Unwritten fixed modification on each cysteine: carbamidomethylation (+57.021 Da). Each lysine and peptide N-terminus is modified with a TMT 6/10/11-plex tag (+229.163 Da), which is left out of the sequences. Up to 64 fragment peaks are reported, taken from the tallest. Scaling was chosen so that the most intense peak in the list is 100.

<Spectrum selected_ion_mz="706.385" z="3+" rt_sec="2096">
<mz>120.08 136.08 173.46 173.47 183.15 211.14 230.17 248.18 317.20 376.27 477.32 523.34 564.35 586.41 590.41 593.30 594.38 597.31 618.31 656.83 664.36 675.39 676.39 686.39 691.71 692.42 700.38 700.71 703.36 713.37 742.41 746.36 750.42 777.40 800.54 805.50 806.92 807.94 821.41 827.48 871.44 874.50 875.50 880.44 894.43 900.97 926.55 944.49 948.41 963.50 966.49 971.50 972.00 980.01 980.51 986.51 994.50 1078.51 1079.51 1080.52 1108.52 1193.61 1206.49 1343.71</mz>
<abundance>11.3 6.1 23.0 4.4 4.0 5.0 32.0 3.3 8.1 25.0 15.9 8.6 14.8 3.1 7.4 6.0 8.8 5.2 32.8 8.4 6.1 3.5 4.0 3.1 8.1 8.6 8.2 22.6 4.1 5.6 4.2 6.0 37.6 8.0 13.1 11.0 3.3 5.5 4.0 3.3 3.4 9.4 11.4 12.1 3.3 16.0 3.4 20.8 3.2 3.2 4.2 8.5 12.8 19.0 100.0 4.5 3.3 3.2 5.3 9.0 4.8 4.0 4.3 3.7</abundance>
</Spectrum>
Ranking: unknown

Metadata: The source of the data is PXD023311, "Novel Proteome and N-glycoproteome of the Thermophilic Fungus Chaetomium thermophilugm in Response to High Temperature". The sample was prepared from Thermochaetoides thermophila. enzyme=trypsin. Fragmentation was carried out by HCD, with Q Exactive Plus as the instrument.